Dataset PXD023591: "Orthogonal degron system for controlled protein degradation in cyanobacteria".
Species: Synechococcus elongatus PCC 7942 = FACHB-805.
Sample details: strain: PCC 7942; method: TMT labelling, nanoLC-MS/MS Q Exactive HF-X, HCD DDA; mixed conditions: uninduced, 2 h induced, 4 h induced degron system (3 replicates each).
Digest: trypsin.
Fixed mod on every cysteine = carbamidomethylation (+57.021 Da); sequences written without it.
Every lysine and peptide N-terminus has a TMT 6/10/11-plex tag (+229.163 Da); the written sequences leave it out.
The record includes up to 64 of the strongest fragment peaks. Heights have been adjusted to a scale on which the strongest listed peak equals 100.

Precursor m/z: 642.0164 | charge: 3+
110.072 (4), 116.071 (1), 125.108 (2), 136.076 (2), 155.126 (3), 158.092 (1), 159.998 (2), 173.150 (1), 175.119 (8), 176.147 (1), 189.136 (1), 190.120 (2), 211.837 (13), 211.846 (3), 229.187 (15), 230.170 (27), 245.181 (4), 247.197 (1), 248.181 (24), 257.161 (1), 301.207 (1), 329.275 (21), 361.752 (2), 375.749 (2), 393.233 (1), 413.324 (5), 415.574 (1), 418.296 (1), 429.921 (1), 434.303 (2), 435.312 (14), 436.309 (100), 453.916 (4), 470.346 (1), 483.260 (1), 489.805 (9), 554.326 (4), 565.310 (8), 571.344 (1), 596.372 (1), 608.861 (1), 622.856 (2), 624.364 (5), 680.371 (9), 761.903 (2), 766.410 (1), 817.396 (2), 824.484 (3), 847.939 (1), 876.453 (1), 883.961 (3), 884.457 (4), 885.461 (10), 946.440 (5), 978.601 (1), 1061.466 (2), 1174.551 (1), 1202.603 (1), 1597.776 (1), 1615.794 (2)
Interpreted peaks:
mz,ion
175.119,y1
565.310,y4
817.396,y6
946.440,y7
1061.466,y8
1174.551,y9
766.410,y10++
393.233,b1
375.749,b2++
978.601,b4
489.805,b4++
554.326,b5++
622.856,b6++
680.371,b7++
761.903,b8++
158.092,y1-NH3
257.161,y2-NH3
110.072,H immonium
136.076,Y immonium
230.170,whole tag
Ranked matches:
  YKIDEHDYQVR (confident, 99%)
Explained intensity: 26%
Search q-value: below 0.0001
Protein's organism: Synechococcus elongatus
Measured neutral mass: 1923.027 Da
Residues the ladder does not order: Q9-V10